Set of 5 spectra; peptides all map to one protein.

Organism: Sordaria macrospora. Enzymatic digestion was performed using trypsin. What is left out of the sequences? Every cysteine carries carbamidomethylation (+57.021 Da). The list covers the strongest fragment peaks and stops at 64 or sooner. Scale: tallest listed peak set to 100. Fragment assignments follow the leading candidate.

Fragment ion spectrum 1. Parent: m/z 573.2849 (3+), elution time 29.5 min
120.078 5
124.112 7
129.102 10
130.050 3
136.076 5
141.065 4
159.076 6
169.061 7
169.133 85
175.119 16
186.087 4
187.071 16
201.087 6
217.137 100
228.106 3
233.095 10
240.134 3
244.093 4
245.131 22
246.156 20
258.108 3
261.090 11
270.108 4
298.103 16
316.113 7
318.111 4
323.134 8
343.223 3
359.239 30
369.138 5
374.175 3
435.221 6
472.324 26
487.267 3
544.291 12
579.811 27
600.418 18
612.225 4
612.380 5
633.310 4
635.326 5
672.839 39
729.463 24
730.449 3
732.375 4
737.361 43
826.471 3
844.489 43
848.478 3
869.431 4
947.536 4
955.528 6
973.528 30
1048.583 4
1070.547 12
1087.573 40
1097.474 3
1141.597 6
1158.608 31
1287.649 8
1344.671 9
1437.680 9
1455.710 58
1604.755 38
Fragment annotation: 175.119 [y1]; 246.156 [y2]; 359.239 [y3]; 472.324 [y4]; 600.418 [y5]; 729.463 [y6]; 844.489 [y7]; 973.528 [y8]; 487.267 [y8^2]; 1087.573 [y9]; 544.291 [y9^2]; 1158.608 [y10]; 579.811 [y10^2]; 1287.649 [y11]; 1344.671 [y12]; 672.839 [y12^2]; 737.361 [y13^2]; 1604.755 [y14]; 245.131 [b2]; 374.175 [b3]; 826.471 [y7-18]; 955.528 [y8-18]; 1070.547 [y9-17]; 635.326 [y11-18^2]; 1455.710 [y13-18]; 217.137 [a2]; 159.076 [internal EG-28]; 169.061 [internal EG-18]; 186.087 [internal AN]; 187.071 [internal EG]; 201.087 [internal EA]; 233.095 [internal ME-28]; 244.093 [internal NE]; 258.108 [internal GEA]; 261.090 [internal ME]; 298.103 [internal EGE-18]; 316.113 [internal EGE]; 318.111 [internal MEG]
Match: IMEGEANEDEKIIAR
Confidence: high, 99%
Alternative assignments: n/a

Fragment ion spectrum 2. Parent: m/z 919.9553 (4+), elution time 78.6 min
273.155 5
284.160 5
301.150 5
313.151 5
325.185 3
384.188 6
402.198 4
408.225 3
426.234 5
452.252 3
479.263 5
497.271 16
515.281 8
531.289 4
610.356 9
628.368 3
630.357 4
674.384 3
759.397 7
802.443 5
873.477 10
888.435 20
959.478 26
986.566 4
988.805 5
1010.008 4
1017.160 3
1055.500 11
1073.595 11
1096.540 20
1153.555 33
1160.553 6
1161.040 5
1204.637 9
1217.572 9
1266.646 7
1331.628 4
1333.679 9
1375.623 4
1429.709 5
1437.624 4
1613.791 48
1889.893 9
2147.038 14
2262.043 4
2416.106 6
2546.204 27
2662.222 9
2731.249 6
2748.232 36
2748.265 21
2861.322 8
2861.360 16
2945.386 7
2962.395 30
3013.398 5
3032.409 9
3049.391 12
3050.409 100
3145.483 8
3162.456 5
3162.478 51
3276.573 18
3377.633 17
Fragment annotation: 531.289 [y4]; 630.357 [y5]; 759.397 [y6]; 888.435 [y7]; 959.478 [y8]; 1096.540 [y9]; 1153.555 [y10]; 1266.646 [y11]; 1429.709 [y12]; 1613.791 [y14]; 1889.893 [y16]; 2147.038 [y18]; 2262.043 [y19]; 2546.204 [y22]; 2748.265 [y24]; 2861.360 [y25]; 2962.395 [y26]; 3049.391 [y27]; 1017.160 [y27^3]; 3162.478 [y28]; 301.150 [b4]; 402.198 [b5]; 515.281 [b6]; 628.368 [b7]; 2416.106 [y21-17]; 2731.249 [y24-17]; 2945.386 [y26-17]; 3032.409 [y27-17]; 3145.483 [y28-17]; 384.188 [b5-18]; 497.271 [b6-18]; 610.356 [b7-18]; 273.155 [a4]
Match: ATGATLLSTLSDLNGDEKFEPSYLGHAEEVVQER
Confidence: high, 99%
Alternative assignments: n/a
Probably mixed in: STNGFEMSLAQSLDAIR, charge 2, m/z 920.45; its peaks: 674.384 [y6]; 802.443 [y7]; 873.477 [y8]; 986.566 [y9]; 1073.595 [y10]; 1204.637 [y11]; 1333.679 [y12]

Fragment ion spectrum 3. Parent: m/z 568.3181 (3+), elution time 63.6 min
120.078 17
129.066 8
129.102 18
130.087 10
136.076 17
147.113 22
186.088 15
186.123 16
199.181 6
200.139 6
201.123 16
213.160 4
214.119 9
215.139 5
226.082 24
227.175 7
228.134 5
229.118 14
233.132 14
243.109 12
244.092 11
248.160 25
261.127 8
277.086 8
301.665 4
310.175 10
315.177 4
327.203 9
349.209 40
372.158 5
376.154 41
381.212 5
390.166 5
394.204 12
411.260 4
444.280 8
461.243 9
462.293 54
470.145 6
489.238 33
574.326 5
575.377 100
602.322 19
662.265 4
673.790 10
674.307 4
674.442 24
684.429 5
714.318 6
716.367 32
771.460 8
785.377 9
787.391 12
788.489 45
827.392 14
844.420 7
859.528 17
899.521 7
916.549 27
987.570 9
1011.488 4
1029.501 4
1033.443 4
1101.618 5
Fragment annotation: 147.113 [y1]; 248.160 [y2]; 349.209 [y3]; 462.293 [y4]; 575.377 [y5]; 674.442 [y6]; 788.489 [y7]; 859.528 [y8]; 916.549 [y9]; 987.570 [y10]; 1101.618 [y11]; 229.118 [b2]; 376.154 [b3]; 489.238 [b4]; 602.322 [b5]; 716.367 [b6]; 787.391 [b7]; 844.420 [b8]; 1029.501 [b10]; 129.102 [y1-18]; 130.087 [y1-17]; 444.280 [y4-18]; 771.460 [y7-17]; 899.521 [y9-17]; 827.392 [b8-17]; 1011.488 [b10-18]; 201.123 [a2]; 461.243 [a4]; 574.326 [a5]; 129.066 [internal AG]; 186.088 [internal NA]; 186.123 [internal NV-28]; 199.181 [internal IL-28]; 200.139 [internal LN-28]; 213.160 [internal VI]; 214.119 [internal NV]; 215.139 [internal LT]; 227.175 [internal IL]; 228.134 [internal LN]; 233.132 [internal M(+15.99)I-28]; 243.109 [internal NAG]; 261.127 [internal M(+15.99)I]; 277.086 [internal EM(+15.99)]; 327.203 [internal NVI]
Match: VEM(+15.99)ILNAGANVILTTK
Confidence: high, 99%
Alternative assignments: n/a

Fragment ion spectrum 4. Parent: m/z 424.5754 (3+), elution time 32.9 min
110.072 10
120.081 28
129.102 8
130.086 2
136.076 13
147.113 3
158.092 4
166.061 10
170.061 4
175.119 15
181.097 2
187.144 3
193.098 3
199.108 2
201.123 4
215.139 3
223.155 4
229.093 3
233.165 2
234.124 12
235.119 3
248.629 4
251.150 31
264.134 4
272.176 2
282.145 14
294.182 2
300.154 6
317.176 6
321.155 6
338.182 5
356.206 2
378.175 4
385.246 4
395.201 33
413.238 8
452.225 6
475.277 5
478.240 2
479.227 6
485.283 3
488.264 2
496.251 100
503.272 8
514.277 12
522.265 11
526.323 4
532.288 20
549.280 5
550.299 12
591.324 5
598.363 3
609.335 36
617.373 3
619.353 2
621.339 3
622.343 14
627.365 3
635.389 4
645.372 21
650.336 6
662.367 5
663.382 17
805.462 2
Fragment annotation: 175.119 [y1]; 338.182 [y2]; 395.201 [y3]; 496.251 [y4]; 248.629 [y4^2]; 609.335 [y5]; 251.150 [b2]; 550.299 [b5]; 663.382 [b6]; 158.092 [y1-17]; 321.155 [y2-17]; 378.175 [y3-17]; 478.240 [y4-18]; 479.227 [y4-17]; 591.324 [y5-18]; 805.462 [y7-18]; 532.288 [b5-18]; 645.372 [b6-18]; 223.155 [a2]; 635.389 [a6]; 181.097 [internal PT-18]; 187.144 [internal TI-28]; 199.108 [internal PT]; 215.139 [internal TI]; 235.119 [internal HP]; 282.145 [internal PTT-18]; 300.154 [internal PTT]; 385.246 [internal IITG]; 413.238 [internal PTTI]; 526.323 [internal PTTII]; 110.072 [Imm-H]; 136.076 [Imm-Y]
Match: IHPTTIITGYR
Confidence: high, 99%
Alternative assignments: n/a
Probably mixed in: ARQFFVGGNFK, charge 3, m/z 424.23; its peaks: 147.113 [y1]; 294.182 [y2]; 356.206 [b3]; 503.272 [b4]; 522.265 [y5]; 621.339 [y6]; 650.336 [b5]

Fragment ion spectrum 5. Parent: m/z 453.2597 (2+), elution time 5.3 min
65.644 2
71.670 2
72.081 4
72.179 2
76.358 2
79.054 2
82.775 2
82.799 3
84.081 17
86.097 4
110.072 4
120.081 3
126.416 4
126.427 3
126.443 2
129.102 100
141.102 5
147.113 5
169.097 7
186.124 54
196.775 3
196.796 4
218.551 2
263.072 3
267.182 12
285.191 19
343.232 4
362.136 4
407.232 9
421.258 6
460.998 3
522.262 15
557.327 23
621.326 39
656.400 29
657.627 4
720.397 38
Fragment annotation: 147.113 [y1]; 407.232 [y3]; 522.262 [y4]; 621.326 [y5]; 720.397 [y6]; 186.124 [b2]; 285.191 [b3]; 129.102 [y1-18]; 343.232 [y3-64]; 557.327 [y5-64]; 656.400 [y6-64]; 169.097 [b2-17]; 267.182 [b3-18]; 421.258 [precursor-64^2]; 263.072 [internal DM(+15.99)]; 362.136 [internal VDM(+15.99)]; 72.081 [Imm-V]; 84.081 [Imm-K-17]; 86.097 [Imm-L/I]
Match: GKVVDM(+15.99)IK
Confidence: high, 99%
Alternative assignments: n/a

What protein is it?
T-complex protein 1 subunit alpha (SMACR_01159, A0A8S8ZE46).

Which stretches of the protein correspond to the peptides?
IHPTTIITGYR (112-122), VEMILNAGANVILTTK (275-290), ATGATLLSTLSDLNGDEKFEPSYLGHAEEVVQER (322-355), IMEGEANEDEKIIAR (477-491), GKVVDMIK (505-512).

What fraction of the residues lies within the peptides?
84 of the 558 residues, or 15%.